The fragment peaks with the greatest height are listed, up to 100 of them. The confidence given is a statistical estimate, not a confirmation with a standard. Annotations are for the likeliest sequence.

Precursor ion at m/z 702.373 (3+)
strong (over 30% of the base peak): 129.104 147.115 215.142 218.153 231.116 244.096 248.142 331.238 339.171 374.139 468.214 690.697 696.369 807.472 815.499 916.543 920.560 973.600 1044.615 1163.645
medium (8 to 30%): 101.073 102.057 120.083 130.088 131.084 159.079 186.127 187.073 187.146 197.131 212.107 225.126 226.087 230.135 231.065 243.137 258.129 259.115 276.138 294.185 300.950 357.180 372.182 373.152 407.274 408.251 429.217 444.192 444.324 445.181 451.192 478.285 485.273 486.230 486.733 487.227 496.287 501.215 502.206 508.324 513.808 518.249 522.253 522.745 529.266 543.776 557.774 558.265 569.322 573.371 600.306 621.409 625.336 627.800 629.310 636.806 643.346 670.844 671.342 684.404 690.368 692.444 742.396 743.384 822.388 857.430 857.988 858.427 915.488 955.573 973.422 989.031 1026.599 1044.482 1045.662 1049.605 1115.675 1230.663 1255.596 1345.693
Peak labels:
* 696.369 = prec-H2O^3+
* 815.499 = y7
* 218.153 = y2
* 248.142 = a2
* 129.104 = y1-H2O
* 147.115 = y1
* 916.543 = y8
* 244.096 = int(DAG)
* 374.139 = b3-NH3
* 331.238 = y3
* 1044.615 = y10
* 573.371 = y5
* 486.733 = b9-H2O^2+
* 915.488 = y18^2+
* 429.217 = b8-H2O^2+
* 444.324 = y4
* 478.285 = y9-H2O^2+
* 120.083 = Imm-F
* 101.073 = a1
* 372.182 = int(IEE)
* 276.138 = b2
* 684.404 = y6-H2O
* 130.088 = y1-NH3
* 373.152 = b3-H2O
* 522.253 = b10-H2O^2+
* 408.251 = y7^2+
* 259.115 = b2-NH3
* 1044.482 = b10-NH3
* 487.227 = b9-NH3^2+
* 522.745 = b10-NH3^2+
* 445.181 = b4-NH3
* 629.310 = b6-H2O
* 258.129 = b2-H2O
* 102.057 = Imm-E
* 636.806 = b13-H2O^2+
* 822.388 = b16-H2O^2+
* 1345.693 = y13
* 1230.663 = y12
* 558.265 = b11-NH3^2+
* 444.192 = b4-H2O
* 501.215 = b5-H2O
* 743.384 = b7-NH3
* 502.206 = b5-NH3
* 557.774 = b11-H2O^2+
* 1026.599 = y10-H2O
* 857.430 = b8-H2O
* 742.396 = b7-H2O
* 513.808 = y10-H2O^2+
* 989.031 = y19^2+
Proposed peptide: QFDAGKLDDAAGTIEELLAK
Chance of being right: 99%
Other possibilities: nothing close
PTMs: none
Chemical formula: C92H149N23O33
Calculated mass: 2104.0688 Da
Cleavages seen: 12 of 19
Protein: Lipoprotein (RAK27_10515, A0AAW9K2Y8)

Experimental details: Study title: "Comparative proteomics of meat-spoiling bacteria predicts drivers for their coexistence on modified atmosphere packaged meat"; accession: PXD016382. Recorded for this sample: material: bacterial cells; medium: meat simulation medium; time: exponential growth phase. enzyme=trypsin. Tandem mass spectra were obtained on Q Exactive HF-X by means of HCD fragmentation.